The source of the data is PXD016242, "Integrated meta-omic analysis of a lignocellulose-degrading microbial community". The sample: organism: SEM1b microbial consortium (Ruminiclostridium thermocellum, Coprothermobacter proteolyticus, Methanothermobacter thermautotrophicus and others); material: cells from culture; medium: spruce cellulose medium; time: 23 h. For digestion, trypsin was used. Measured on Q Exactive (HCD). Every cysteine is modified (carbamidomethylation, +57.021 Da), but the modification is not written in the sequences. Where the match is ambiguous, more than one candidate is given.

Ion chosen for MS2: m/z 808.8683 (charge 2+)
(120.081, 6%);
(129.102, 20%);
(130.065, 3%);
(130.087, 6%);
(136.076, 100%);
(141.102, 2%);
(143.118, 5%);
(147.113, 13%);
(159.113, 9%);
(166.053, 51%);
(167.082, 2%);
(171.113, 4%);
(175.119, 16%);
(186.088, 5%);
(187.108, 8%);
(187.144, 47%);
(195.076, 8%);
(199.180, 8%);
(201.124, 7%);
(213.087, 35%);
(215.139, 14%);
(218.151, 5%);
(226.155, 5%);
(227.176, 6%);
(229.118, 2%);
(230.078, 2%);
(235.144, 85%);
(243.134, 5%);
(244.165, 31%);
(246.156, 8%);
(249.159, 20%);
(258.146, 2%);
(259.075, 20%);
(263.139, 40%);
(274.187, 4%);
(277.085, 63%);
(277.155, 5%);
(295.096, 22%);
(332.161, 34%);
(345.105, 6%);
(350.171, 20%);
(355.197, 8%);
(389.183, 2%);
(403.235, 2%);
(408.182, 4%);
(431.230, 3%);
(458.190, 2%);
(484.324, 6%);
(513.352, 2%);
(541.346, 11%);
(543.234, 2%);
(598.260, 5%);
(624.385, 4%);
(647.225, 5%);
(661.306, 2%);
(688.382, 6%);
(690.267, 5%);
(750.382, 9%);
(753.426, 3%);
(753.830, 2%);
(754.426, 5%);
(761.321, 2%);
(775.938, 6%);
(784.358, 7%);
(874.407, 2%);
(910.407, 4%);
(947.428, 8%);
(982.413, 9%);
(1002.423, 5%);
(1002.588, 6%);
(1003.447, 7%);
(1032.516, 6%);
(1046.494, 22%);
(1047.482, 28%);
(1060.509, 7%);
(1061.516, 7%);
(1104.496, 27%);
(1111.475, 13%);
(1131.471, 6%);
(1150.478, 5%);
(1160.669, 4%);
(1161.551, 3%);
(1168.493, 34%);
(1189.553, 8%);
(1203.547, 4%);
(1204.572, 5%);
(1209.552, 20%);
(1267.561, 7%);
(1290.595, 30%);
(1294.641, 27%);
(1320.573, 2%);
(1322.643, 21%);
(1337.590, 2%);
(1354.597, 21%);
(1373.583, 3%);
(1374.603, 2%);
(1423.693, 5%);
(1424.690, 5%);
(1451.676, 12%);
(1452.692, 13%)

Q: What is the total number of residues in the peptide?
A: A total of 14 residues.

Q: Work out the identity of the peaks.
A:
y1	166.053
y2	295.096
y3	408.182
y9	1111.475
y10	1168.493
y11	1267.561
y12	1354.597
b2	263.139
b3	350.171
b10	1046.494
b11	1209.552
b12	1322.643
b13	1451.676
y2-H2O	277.085
y10-CH4SO	1104.496
y10-H2O	1150.478
y12-CH4SO	1290.595
b3-H2O	332.161
b4-H2O	431.230
a2	235.144
a12	1294.641
a13	1423.693
internal VS-CO	159.113
internal VS	187.108
internal IE-CO	215.139
internal IE	243.134
internal YI-CO	249.159
internal YI	277.155
immonium Y	136.076
a13 isotope	1424.690

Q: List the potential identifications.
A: YVSVGPGRDDYIEM(ox), probability 99%